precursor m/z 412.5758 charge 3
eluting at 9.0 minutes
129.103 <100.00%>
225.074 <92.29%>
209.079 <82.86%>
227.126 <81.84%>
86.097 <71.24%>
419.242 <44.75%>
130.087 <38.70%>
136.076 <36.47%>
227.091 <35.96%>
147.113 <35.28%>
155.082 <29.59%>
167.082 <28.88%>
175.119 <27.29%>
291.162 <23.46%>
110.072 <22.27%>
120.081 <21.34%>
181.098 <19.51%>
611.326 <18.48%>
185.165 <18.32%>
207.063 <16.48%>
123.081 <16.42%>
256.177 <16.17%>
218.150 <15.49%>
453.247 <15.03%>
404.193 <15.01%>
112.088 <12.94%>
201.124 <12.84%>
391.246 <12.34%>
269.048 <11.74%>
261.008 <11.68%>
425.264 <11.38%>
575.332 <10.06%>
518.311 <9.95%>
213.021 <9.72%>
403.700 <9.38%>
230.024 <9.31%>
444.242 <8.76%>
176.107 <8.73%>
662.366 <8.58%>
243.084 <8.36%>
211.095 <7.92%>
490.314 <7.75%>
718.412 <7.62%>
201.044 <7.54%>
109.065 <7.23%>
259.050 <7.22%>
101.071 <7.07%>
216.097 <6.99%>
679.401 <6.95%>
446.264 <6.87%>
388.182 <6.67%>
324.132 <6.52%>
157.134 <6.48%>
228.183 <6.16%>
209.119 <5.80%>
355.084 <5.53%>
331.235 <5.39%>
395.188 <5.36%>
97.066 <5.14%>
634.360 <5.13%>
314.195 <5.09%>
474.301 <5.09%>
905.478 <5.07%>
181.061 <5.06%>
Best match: RVYVGSKDIAK (99%)
Chemical formula: C55H94N16O16; Calculated monoisotopic mass: 1234.7034 Da; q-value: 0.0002; Protein: Small ribosomal subunit protein uS8 (rpsH, A0A0K2G9M0)
Labelled peaks: 86.097 -> L/I immonium, 112.088 -> R-NH3 immonium, 129.103 -> y1-H2O, 130.087 -> y1-NH3, 136.076 -> Y immonium, 147.113 -> y1, 201.124 -> y2-NH3, 218.150 -> y2, 228.183 -> a2, 256.177 -> b2, 331.235 -> y3, 388.182 -> internal-GSKD, 391.246 -> a3, 419.242 -> b3, 444.242 -> b8-H2O++, 446.264 -> y4, 453.247 -> b8++, 490.314 -> a4, 518.311 -> b4, 575.332 -> b5, 662.366 -> b6, 718.412 -> y7

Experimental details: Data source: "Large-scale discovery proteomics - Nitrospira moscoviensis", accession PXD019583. Species: Nitrospira moscoviensis. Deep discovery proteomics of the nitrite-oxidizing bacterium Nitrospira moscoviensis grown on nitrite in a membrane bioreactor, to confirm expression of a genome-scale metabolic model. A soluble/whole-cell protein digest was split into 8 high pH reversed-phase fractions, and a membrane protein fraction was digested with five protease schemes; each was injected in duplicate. Recorded for this sample: strain: M-1; genome: NZ_CP011801.1; material: cells; medium: NOB mineral salts medium with nitrite; setting: membrane bioreactor, steady state; extract: membrane protein fraction (DDM solubilised). Proteins were cut into peptides with trypsin. The instrument in this experiment was Q Exactive.